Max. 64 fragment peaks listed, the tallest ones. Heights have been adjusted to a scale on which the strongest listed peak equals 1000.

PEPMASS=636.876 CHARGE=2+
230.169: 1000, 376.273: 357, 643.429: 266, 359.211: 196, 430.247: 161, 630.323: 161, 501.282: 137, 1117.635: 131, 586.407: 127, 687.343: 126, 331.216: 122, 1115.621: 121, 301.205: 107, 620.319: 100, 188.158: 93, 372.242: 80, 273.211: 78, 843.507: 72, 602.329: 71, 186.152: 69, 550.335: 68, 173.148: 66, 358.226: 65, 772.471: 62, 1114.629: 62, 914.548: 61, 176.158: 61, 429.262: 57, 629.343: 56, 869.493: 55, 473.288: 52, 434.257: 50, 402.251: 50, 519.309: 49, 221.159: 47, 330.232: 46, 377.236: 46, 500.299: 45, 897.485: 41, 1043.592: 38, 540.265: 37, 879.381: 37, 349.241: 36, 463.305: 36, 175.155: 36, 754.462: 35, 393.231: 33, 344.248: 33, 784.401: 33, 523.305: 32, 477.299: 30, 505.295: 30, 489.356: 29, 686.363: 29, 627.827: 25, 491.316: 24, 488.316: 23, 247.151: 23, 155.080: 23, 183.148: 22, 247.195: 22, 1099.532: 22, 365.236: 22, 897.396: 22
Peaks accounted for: 230.169 [tag ion] | 331.216 [a_1] | 359.211 [b_1] | 376.273 [y_1] | 402.251 [a_2] | 430.247 [b_2] | 473.288 [a_3] | 489.356 [y_2] | 501.282 [b_3] | 586.407 [y_3] | 602.329 [a_4] | 630.323 [b_4] | 643.429 [y_4] | 687.343 [b_5] | 754.462 [y_5-H2O] | 772.471 [y_5] | 784.401 [b_6] | 843.507 [y_6] | 869.493 [a_7] | 897.485 [b_7] | 914.548 [y_7]
Candidates, best first:
- (tmt)-Q(deam)AAEGPLK(tmt) [99%]
Residues whose order the peaks leave open: none

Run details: They suggest casein labelled with tandem mass tags (TMT) and measured in four runs, possibly as a method or standard test. The proteins underwent trypsin digestion. Fragmentation type: HCD.